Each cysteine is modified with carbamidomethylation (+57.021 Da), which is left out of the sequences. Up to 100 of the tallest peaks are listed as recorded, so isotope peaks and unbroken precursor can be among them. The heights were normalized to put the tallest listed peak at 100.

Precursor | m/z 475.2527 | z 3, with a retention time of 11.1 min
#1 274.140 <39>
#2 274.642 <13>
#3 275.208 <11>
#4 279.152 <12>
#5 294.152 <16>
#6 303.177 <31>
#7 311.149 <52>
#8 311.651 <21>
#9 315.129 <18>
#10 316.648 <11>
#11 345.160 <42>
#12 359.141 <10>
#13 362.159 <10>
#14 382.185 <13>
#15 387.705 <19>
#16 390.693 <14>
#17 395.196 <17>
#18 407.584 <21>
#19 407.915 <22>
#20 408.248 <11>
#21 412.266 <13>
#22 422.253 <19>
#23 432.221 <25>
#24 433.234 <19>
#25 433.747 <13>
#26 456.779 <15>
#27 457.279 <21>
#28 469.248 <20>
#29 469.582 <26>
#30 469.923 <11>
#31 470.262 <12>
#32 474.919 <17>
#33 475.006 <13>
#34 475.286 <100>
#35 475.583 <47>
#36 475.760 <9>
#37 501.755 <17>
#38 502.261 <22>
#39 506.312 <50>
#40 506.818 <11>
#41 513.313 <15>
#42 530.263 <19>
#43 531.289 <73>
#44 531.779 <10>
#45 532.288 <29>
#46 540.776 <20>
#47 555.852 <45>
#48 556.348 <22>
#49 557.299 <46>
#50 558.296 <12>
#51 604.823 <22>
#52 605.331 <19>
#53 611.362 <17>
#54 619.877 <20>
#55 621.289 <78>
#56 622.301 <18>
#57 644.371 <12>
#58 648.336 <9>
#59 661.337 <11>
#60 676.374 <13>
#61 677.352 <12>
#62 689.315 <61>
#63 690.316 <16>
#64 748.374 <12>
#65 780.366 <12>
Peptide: KGHVPM(+15.99)NIVEQR
Conf.: very high, 99%
Share of listed intensity explained: 21%
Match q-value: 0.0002
Measured neutral mass: 1422.736 Da
Residues whose order the peaks leave open: G2-V4, P5-N7, Q11-R12
Assigned peaks:
- y2, 303.18
- y3, 432.22
- y4, 531.29
- y5, 644.37
- y8++, 501.76
- y11++, 648.34
- b4, 422.25
- b7++, 390.69
- b7-NH3++, 382.19
- parent-H2O+++, 469.25
- parent-NH3+++, 469.58
- int. PM(+15.99)N, 359.14
- int. IVEQ, 470.26
- y4 isotope, 532.29
Probable second peptide in the scan: SHHNVGGLPETM(+15.99)K (3+), giving b3 362.16, y3 395.20, y5 621.29, b7 689.32

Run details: The protein sample was treated with trypsin for digestion. Fragmentation by HCD; spectra measured on Orbitrap Exploris 480.